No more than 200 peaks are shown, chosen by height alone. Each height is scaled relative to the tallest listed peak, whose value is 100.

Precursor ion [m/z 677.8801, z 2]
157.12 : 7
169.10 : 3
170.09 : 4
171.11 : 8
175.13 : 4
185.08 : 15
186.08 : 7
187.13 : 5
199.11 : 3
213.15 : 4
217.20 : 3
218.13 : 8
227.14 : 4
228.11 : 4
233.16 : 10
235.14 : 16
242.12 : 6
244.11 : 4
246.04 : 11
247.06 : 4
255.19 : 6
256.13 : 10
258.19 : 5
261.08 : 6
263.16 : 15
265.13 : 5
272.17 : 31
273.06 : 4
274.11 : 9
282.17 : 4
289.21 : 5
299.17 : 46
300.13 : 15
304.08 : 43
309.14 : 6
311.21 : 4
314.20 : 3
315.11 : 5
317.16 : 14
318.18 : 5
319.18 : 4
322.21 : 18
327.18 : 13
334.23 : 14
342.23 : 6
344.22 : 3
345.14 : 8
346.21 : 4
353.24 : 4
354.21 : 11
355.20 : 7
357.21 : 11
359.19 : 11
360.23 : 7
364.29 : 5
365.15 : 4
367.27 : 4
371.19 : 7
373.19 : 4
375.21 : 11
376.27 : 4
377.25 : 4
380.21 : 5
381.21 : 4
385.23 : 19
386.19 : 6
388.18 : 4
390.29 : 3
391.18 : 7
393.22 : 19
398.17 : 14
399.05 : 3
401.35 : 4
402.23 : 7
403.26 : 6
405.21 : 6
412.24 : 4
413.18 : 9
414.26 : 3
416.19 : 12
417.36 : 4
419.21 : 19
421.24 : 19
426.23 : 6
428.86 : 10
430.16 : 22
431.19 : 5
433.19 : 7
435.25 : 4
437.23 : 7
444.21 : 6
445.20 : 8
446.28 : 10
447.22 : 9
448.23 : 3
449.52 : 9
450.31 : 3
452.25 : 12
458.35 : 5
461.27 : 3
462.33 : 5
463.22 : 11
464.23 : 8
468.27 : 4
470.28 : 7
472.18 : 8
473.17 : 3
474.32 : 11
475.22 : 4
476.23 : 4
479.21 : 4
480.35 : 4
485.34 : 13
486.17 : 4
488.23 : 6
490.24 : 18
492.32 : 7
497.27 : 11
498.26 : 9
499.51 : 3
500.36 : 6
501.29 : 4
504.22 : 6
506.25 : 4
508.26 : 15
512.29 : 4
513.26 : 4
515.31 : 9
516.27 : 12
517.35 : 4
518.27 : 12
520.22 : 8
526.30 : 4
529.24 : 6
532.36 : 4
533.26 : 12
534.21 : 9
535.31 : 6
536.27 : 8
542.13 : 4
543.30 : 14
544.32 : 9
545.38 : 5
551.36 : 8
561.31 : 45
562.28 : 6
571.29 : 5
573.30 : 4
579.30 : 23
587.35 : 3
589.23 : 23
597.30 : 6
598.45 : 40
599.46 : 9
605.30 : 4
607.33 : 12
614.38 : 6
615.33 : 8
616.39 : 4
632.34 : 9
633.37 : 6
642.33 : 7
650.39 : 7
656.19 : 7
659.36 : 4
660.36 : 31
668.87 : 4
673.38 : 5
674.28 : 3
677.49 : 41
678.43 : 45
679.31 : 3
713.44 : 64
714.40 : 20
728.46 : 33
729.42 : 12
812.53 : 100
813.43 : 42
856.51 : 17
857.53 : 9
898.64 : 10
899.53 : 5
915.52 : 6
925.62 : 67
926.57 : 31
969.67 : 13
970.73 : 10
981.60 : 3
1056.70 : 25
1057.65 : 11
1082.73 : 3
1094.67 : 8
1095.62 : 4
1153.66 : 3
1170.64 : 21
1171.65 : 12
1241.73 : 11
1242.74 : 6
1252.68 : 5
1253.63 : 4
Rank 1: IANMLVDINVPR
How sure: 99%
Molecular formula: C59H103N17O17S; Calculated monoisotopic mass: 1353.7439 Da; Cleavages seen: 11 of 11; Stretches of unproven order: none
Interpreted peaks: y1 at 175.13 | y2 at 272.17 | y3 at 371.19 | y4 at 485.34 | y5 at 598.45 | y6 at 713.44 | y6^2+ at 357.21 | y7 at 812.53 | y8 at 925.62 | y9 at 1056.70 | y10 at 1170.64 | y11 at 1241.73 | b2 at 185.08 | b3 at 299.17 | b4 at 430.16 | b5 at 543.30 | b6 at 642.33 | y2-17 at 255.19 | y3-18 at 353.24 | y3-17 at 354.21 | y4-17 at 468.27 | y10-17 at 1153.66 | b3-17 at 282.17 | b4-18 at 412.24 | b4-17 at 413.18 | b5-17 at 526.30 | a4 at 402.23 | a5 at 515.31 | b4-17 iso1 at 414.26 | b4 iso1 at 431.19 | y4 iso1 at 486.17 | y5 iso1 at 599.46 | y6 iso1 at 714.40 | y7 iso1 at 813.43 | y8 iso1 at 926.57 | y9 iso1 at 1057.65 | y10 iso1 at 1171.65 | y11 iso1 at 1242.74

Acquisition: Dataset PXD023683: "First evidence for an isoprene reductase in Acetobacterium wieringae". Recorded for this sample: organism: enrichment culture (Acetobacterium wieringae and Comamonas sp.); material: cells; medium: H2/bicarbonate minimal medium; treatment: no isoprene; time: 10 days. The digestion used trypsin. Instrument: Orbitrap Fusion Lumos (fragmentation by HCD). Fragments were measured at unit resolution, so match them within 0.5 m/z.